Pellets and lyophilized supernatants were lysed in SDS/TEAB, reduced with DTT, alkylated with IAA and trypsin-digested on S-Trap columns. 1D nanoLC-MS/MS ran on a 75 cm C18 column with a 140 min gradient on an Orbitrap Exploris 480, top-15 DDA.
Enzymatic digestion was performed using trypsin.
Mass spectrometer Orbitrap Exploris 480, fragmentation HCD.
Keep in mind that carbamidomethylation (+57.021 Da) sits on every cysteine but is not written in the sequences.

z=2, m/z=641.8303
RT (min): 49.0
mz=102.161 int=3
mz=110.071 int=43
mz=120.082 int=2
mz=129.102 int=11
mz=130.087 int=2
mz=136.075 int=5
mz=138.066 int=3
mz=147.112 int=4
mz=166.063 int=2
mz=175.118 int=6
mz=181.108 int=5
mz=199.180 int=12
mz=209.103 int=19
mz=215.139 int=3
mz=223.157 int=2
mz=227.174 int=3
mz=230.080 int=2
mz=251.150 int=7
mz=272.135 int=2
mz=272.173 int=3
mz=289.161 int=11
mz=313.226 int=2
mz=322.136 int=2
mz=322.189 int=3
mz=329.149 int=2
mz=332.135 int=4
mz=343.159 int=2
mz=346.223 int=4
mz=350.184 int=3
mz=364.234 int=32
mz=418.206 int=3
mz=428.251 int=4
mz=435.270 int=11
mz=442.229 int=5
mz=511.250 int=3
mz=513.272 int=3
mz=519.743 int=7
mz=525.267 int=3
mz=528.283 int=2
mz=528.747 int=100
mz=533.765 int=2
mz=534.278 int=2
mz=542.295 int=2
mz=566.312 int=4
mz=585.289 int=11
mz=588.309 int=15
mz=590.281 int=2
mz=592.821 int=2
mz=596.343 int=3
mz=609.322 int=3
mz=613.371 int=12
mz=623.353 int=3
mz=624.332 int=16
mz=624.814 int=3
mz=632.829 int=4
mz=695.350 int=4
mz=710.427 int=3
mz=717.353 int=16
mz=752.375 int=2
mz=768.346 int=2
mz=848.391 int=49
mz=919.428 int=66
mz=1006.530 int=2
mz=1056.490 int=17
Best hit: LLHAMEGIENR (prob. 0.99)
PTMs: none
Molecular formula: C54H91N17O17S
Theoretical neutral mass: 1281.6500 Da
Precursor error: -3.0 ppm
Bond coverage: 10 of 10
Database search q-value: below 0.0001
Precursor neutral mass: 1281.646 Da
Order not shown by the fragments: none
Peak identities: H immonium = 110.07, y_1 = 175.12, internal HA-CO = 181.11, a_2 = 199.18, internal HA = 209.10, internal LH-CO = 223.16, b_2 = 227.17, internal LH = 251.15, y_2-NH3 = 272.14, y_2 = 289.16, internal LHA = 322.19, b_3-H2O = 346.22, b_3 = 364.23, y_3 = 418.21, b_4 = 435.27, y_4-H2O = 513.27, y_9-H2O++ = 519.74, y_9++ = 528.75, b_5 = 566.31, y_10++ = 585.29, y_5 = 588.31, p-H2O++ = 632.83, b_6 = 695.35, y_6 = 717.35, b_7 = 752.38, y_7 = 848.39, y_8 = 919.43, y_9 = 1056.49